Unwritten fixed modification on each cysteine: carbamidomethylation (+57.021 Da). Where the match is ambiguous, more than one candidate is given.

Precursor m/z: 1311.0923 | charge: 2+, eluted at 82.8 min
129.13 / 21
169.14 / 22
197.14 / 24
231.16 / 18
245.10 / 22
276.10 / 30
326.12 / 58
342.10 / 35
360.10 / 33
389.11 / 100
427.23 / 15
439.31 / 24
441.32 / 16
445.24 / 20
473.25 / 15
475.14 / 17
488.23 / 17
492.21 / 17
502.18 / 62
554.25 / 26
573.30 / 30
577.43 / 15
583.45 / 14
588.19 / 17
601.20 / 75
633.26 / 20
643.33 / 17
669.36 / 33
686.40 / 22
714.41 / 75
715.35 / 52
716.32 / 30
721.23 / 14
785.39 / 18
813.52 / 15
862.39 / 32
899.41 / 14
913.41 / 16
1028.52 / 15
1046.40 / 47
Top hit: CDLLVIKPDEYQTPVELDDEDD
Match probability: 90%
Alternative assignments: none found
Elemental formula: C112H173N25O45S | Monoisotopic mass: 2620.1738 Da | Share of listed intensity explained: 43% | Backbone bonds with an ion: 7 of 21 | Measured neutral mass: 2620.170 Da | Order taken from the database: C1-D2, K7-T13, P14-E16, L17-D22
Matched peaks:
- y6, 721.23
- y9, 1046.40
- b2, 276.10
- b3, 389.11
- b4, 502.18
- b5, 601.20
- b6, 714.41
- y3-H2O, 360.10
- y4-H2O, 475.14
- a5, 573.30
- a6, 686.40

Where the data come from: Recorded for this sample: organism: Salmonella enterica serovar Typhimurium; material: cells; medium: M9CA medium with glucose. Digestion: trypsin. Mass spectrometer used: Orbitrap Fusion Lumos. Fragment masses are of low resolution, good to about 0.5 m/z.